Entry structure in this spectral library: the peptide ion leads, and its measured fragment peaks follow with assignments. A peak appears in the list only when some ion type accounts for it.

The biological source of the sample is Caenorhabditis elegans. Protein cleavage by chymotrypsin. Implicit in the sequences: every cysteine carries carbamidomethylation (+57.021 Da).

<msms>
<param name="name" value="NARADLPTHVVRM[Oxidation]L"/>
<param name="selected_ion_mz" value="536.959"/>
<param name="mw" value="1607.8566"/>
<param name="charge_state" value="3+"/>
<mz>186.088 215.139 369.699 371.240 435.237 470.309 511.226 528.254 531.289 534.308 569.378 613.342 633.377 641.338 706.437 770.436 807.484 811.444 821.428 839.437 871.483 904.538 948.504 958.487 968.541 976.497 1017.623 1313.702</mz>
<height>4 32 6 4 3 30 7 100 4 20 50 4 22 67 52 20 24 16 27 42 7 11 13 5 5 14 5 4</height>
<ion>"b2+" "y2-CH4SO+" "b7++" "y3-CH4SO+" "y3+" "y4-CH4SO+" "b5-NH3+" "b5+" "prec-NH3+++" "y4+" "y5-CH4SO+" "a6+" "y5+" "b6+" "y6-CH4SO+" "y6+" "y7-CH4SO+" "a8+" "b8-H2O+" "b8+" "y7+" "y8-CH4SO+" "a9+" "b9-H2O+" "y8+" "b9+" "y9-CH4SO+" "b12-NH3+"</ion>
</msms>
P(correct): 99%

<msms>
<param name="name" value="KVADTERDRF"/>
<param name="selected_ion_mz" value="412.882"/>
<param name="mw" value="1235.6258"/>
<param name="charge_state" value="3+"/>
<mz>120.081 143.118 159.077 166.087 171.114 187.072 203.103 210.161 231.099 286.141 305.162 322.189 437.216 502.228 576.291 593.318 705.333 722.361 805.399 806.382 823.409 921.411 938.437 992.446 1009.474 1090.534 1108.542</mz>
<height>6 13 5 4 9 7 3 3 3 4 4 28 9 7 12 17 10 3 3 13 86 17 10 11 75 4 100</height>
<ion>"imm. F" "internal VA-CO" "internal AD-CO" "y1+" "internal VA" "internal AD" "internal TE-CO" "b2-H2O+" "internal TE" "internal VAD" "y2-NH3+" "y2+" "y3+" "internal DTER" "y4-NH3+" "y4+" "y5-NH3+" "y5+" "y6-H2O+" "y6-NH3+" "y6+" "y7-NH3+" "y7+" "y8-NH3+" "y8+" "y9-H2O+" "y9+"</ion>
</msms>
P(correct): 99%

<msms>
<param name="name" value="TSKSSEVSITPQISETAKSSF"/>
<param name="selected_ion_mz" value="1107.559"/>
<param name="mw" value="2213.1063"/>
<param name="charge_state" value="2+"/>
<mz>198.124 200.139 216.134 226.119 300.119 304.114 317.182 318.130 327.166 339.203 386.204 389.167 403.183 404.214 426.235 432.210 440.251 468.246 491.248 539.283 555.278 602.280 620.291 640.331 656.326 691.359 701.347 719.358 769.375 788.380 806.391 856.407 901.463 919.475 969.490 1002.509 1020.521 1176.589 1194.601 1245.635 1295.649 1495.764 1594.833</mz>
<height>20 24 41 78 16 16 16 13 12 59 22 13 19 36 21 12 25 61 12 25 20 19 36 23 35 14 23 44 14 16 19 40 18 25 18 22 38 17 100 13 50 31 14</height>
<ion>"internal PQ-CO" "internal AK" "internal SK" "internal PQ" "internal SET-H2O" "internal SSE" "b3+" "internal SET" "internal TPQ" "internal PQI" "b4-H2O+" "internal SETA" "internal SSEV" "b4+" "internal PQIS" "internal KSSE" "internal ITPQ" "y4+" "b5+" "y5+" "internal PQISE" "b6-H2O+" "b6+" "y6+" "internal PQISET" "a7+" "b7-H2O+" "b7+" "y7+" "b8-H2O+" "b8+" "y8+" "b9-H2O+" "b9+" "y9+" "b10-H2O+" "b10+" "y11-H2O+" "y11+" "b12+" "y12+" "y14+" "y15+"</ion>
</msms>
P(correct): 99%

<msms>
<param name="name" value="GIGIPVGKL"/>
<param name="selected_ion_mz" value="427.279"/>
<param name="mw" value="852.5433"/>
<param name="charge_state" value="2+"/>
<mz>132.102 143.118 169.134 171.113 186.124 197.129 200.140 228.134 242.186 254.150 257.174 260.197 268.166 285.192 317.219 382.245 416.287 513.340 683.445</mz>
<height>2 100 35 37 54 23 2 49 2 15 6 16 5 8 39 25 9 58 3</height>
<ion>"y1+" "a2+" "internal PV-CO" "b2+" "internal GK" "internal PV" "a3+" "b3+" "y2-H2O+" "internal PVG" "y5++" "y2+" "internal GIP" "internal VGK" "y3+" "internal PVGK" "y4+" "y5+" "y7+"</ion>
</msms>
P(correct): 99%